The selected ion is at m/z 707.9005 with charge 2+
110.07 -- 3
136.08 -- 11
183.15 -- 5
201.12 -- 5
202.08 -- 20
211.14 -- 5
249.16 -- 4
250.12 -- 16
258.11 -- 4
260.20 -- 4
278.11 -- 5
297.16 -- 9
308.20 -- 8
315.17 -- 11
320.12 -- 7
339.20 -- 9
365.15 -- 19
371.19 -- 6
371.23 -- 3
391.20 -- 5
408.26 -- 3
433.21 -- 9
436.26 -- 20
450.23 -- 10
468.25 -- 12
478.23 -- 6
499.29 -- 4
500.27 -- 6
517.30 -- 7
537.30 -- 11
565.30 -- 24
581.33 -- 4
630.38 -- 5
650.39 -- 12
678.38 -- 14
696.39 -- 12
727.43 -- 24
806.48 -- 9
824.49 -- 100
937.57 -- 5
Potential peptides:
* ISNYLPPLQELK - high
Calculated monoisotopic mass: 1413.7868 Da
Error: -0.2 ppm
Share of listed intensity explained: 86%
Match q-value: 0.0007
Order taken from the database: I1-S2, Q9-E10, L11-K12
Labelled peaks: 260.20 = y2, 517.30 = y4, 630.38 = y5, 727.43 = y6, 824.49 = y7, 937.57 = y8, 201.12 = b2, 315.17 = b3, 478.23 = b4, 371.23 = y3-H2O, 499.29 = y4-H2O, 500.27 = y4-NH3, 806.48 = y7-H2O, 297.16 = b3-H2O, 450.23 = a4, 183.15 = int. LP-CO, 202.08 = int. SN, 211.14 = int. LP, 250.12 = int. NY-CO, 258.11 = int. QE, 278.11 = int. NY, 308.20 = int. LPP, 339.20 = int. PLQ, 365.15 = int. SNY, 371.19 = int. LQE, 391.20 = int. NYL, 436.26 = int. PPLQ, 468.25 = int. PLQE, 565.30 = int. PPLQE, 581.33 = int. PLQEL, 678.38 = int. PPLQEL, 136.08 = Imm-Y

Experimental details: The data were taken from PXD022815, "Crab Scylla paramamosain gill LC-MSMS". Organism: Scylla paramamosain. The peptides come from proteins digested with trypsin. Mass spectrometer Orbitrap Fusion Lumos, fragmentation HCD.